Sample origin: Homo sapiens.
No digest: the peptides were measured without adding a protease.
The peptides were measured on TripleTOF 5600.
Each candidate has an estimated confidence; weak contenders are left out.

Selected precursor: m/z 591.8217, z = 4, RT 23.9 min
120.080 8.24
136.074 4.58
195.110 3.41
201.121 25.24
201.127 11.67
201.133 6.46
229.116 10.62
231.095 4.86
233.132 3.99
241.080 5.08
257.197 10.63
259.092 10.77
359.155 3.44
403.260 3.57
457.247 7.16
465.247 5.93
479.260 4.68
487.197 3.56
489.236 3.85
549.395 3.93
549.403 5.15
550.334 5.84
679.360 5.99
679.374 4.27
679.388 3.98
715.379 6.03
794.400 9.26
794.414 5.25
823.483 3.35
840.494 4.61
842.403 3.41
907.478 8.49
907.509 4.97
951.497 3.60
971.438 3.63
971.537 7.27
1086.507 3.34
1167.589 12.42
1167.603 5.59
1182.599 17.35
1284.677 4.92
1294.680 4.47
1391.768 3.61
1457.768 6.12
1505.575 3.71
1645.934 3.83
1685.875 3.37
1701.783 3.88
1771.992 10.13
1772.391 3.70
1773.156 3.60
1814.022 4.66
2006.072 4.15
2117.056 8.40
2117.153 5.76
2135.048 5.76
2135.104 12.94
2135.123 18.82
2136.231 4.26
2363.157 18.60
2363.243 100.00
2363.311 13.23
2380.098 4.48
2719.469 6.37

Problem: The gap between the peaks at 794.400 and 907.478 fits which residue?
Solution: Peak-to-peak difference 113.078; matches leucine or isoleucine (L/I), residue mass 113.084.

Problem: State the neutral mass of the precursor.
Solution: Using (m/z − 1.00728) × 4, the mass is 2363.258 Da.

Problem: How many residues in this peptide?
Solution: 19 residues in total.

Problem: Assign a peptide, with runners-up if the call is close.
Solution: DLEEVKQKVQPYLDEFQKK
Reliability: 99%
Competing matches: nothing close

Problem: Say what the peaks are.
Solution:
imm F	120.080
imm Y	136.074
a2	201.121
b2	229.116
y2-H2O	257.197
y3	403.260
b4	487.197
y4	550.334
y5	679.374
y6	794.400
y7	907.478
y9	1167.603
b11	1294.680
b12	1457.768
b14	1685.875

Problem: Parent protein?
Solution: Apolipoprotein A-I (APOA1, P15497, Bos taurus), residues 112 to 130.

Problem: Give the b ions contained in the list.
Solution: b2, b4, b11, b12 and b14.